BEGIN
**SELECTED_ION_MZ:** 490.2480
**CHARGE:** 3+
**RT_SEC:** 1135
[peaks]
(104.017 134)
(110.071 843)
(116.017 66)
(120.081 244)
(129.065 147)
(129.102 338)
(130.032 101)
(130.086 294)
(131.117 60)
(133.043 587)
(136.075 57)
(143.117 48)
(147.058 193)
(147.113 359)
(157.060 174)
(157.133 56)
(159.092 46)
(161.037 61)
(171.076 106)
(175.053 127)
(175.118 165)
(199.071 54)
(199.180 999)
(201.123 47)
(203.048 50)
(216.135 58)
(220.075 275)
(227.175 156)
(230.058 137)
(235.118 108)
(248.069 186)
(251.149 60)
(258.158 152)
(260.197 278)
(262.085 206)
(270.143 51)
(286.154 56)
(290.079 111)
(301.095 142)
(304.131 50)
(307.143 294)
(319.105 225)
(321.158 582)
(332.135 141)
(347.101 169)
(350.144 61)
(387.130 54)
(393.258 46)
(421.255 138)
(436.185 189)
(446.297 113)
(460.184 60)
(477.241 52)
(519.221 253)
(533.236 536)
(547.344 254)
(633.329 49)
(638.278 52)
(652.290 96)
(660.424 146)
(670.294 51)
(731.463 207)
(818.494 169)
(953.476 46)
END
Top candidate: LLC(+57.02)EGLLHPDC(+71.04)K - high
Monoisotopic mass: 1467.7214 Da; Mass error: +0.5 ppm; Share of listed intensity explained: 50%; Bonds covered: 7 of 11; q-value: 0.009; Protein: NACHT, LRR and PYD domains-containing protein 3 (Nlrp3, Q8R4B8); Residues: 928-939; Species: Mus musculus
Peak annotations: 147.113 y1; 321.158 y2; 436.185 y3; 533.236 y4; 670.294 y5; 953.476 y8; 477.241 y8^2; 227.175 b2; 129.102 y1-H2O; 130.086 y1-NH3; 304.131 y2-NH3; 652.290 y5-H2O; 199.180 a2; 347.101 internal-C(+57.02)EG; 350.144 internal-HPD; 387.130 internal-PDC(+71.04); 421.255 internal-GLLH; 460.184 internal-LC(+57.02)EG; 110.071 imm H; 133.043 imm C(cam)

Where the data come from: The sample was sourced from Mus musculus. The proteins underwent trypsin digestion. Instrument = Q Exactive HF; fragmentation = HCD.